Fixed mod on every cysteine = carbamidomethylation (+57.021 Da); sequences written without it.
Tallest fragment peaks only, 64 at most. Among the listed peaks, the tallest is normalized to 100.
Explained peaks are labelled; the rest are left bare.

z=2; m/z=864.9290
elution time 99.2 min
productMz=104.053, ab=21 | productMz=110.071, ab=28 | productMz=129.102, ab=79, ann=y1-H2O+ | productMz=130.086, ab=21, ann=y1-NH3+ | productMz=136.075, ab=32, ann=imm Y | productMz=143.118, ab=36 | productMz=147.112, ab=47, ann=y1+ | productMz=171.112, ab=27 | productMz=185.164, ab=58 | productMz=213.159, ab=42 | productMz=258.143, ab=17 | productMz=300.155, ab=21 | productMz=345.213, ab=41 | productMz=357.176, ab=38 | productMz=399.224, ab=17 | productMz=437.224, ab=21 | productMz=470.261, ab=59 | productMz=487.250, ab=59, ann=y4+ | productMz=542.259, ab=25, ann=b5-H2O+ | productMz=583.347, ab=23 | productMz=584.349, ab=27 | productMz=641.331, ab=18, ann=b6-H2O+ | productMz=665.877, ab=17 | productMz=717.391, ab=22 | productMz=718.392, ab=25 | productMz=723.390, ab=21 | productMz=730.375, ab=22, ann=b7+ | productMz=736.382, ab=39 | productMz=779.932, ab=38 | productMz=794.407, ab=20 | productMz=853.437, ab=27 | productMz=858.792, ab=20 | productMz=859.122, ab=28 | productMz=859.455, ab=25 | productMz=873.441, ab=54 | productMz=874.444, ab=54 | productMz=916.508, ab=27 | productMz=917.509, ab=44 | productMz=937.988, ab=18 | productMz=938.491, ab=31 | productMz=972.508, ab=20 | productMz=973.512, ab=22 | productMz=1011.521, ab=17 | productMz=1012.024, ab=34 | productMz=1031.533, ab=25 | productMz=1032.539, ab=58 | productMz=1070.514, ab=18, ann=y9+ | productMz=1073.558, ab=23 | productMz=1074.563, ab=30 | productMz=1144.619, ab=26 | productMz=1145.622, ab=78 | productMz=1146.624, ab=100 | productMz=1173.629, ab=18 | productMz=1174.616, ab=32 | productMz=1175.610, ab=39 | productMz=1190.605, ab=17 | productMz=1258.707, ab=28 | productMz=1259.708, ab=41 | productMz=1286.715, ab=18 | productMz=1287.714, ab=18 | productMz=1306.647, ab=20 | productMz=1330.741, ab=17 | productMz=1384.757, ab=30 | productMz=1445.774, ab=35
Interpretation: [Gln->pyro-Glu]-QIAYTVAYYSVPENK, probability 0.90
Mods: cyclisation to pyroglutamate on the N-terminus
Formula: C81H117N17O25
Calculated monoisotopic mass: 1727.8407 Da
Precursor mass error: +1.6 ppm
Matched intensity: 16%
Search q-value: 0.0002
Probably mixed in: GIIDAILDGSIDKAPTK/2 at m/z 863.98, with b2+ 171.112 | y3+ 345.213 | b4+ 399.224 | b5+ 470.261 | b6+ 583.347 | y9+ 916.508 | y10+ 1031.533 | y11+ 1144.619

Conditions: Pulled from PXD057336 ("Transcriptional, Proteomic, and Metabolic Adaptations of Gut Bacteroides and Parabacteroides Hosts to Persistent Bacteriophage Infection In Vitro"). enzyme=trypsin. The spectra come from Orbitrap Exploris 480, and fragmentation was by HCD.